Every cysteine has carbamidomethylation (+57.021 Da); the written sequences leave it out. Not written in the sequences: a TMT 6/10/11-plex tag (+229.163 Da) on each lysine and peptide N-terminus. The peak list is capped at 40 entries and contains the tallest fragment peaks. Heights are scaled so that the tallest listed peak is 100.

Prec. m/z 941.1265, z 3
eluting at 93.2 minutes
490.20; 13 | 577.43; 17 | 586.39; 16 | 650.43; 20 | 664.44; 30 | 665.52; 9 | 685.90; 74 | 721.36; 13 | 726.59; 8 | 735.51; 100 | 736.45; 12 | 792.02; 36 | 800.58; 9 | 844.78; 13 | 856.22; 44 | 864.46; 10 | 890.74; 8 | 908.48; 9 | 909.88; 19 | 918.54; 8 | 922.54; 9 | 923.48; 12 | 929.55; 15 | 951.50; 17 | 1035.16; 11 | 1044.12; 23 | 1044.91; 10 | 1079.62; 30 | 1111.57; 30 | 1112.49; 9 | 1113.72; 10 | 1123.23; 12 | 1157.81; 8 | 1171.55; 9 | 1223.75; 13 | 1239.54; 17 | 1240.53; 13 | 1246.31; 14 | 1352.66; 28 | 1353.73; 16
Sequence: TPPFSHCDQAVLQCSEASSNK, probability 99%
Chemical formula: C113[13C]8H191N31[15N]2O40S2
Share of listed intensity explained: 80%
Bonds covered: 14 of 20
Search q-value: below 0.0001
From protein: A-kinase anchor protein 11 (AKAP11, Q9UKA4)
Protein's organism: Homo sapiens
Observed mass: 2820.358 Da
Stretches of unproven order: P2-D8
Peak labels: 490.20 y2+, 577.43 y3+, 586.39 b8++, 650.43 b9++, 664.44 y4+, 665.52 y4+ isotope, 685.90 b10++, 735.51 y5+ or b11++, 792.02 b12++, 856.22 b13++, 864.46 y6+, 951.50 y7+, 1035.16 b16-H2O++, 1044.12 b16++, 1079.62 b17++, 1111.57 y8+, 1112.49 y8+ isotope, 1123.23 b18++, 1157.81 b19-H2O++, 1171.55 b8+, 1223.75 b20++, 1239.54 y9+, 1240.53 y9+ isotope, 1246.31 y20++, 1352.66 y10+, 1353.73 y10+ isotope

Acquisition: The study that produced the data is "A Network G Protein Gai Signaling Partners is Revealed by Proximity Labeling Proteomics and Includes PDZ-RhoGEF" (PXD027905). Species: Homo sapiens. Digestion of the proteins employed trypsin. Spectra from Orbitrap Fusion, fragmentation method CID. Expect fragment mass errors of up to 0.5 m/z.